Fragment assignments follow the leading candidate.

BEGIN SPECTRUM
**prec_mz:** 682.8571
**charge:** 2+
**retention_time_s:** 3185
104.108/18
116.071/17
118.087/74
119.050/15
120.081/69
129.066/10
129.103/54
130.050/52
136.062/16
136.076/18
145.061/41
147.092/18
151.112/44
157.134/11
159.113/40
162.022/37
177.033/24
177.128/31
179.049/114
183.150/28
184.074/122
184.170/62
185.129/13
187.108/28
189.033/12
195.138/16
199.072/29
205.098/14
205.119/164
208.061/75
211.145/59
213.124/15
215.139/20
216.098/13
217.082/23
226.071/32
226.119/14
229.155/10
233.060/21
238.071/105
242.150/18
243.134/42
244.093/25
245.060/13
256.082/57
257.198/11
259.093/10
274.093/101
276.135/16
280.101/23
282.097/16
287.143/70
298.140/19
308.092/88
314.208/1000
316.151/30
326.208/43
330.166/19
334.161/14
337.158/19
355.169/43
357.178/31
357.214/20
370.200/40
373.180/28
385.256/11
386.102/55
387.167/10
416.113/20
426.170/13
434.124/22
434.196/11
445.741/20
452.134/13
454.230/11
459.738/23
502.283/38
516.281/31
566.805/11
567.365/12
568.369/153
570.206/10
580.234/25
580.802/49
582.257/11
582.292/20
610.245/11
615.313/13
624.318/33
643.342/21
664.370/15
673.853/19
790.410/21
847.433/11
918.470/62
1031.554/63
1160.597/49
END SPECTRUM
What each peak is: y1+ +V (118.087) | y2+ +S (205.119) | y3+ +E (334.161) | b2+ +KK (257.198) | b3+ +Q (385.256) | b5+ +EE (643.342) | b6+ +F (790.410) | b7+ +G (847.433) | b8+ +A (918.470) | b8++ (459.738) | b9+ +L (1031.554) | b9++ (516.281) | b10+ +E (1160.597) | b10++ (580.802) | b11++ +S (624.318) | y2-H2O+ (187.108) | y3-H2O+ (316.151) | b11-H2O++ (615.313) | precursor-H2O++ (673.853) | imm. F (120.081)
Peptide: KKQEEFGALESV
Confidence: 99%
Modifications: none; Molecular formula: C60H97N15O21; Error: +1.0 ppm; Bond coverage: 9 of 11; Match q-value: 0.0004; Protein: Glycine cleavage system H protein, mitochondrial (Gcsh, Q91WK5); Residues: 92-103; Species: Mus musculus; Measured neutral mass: 1363.700 Da

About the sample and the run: Organism of origin: Mus musculus. The peptides were not produced by a protease digestion step. The peptide ions were fragmented by HCD.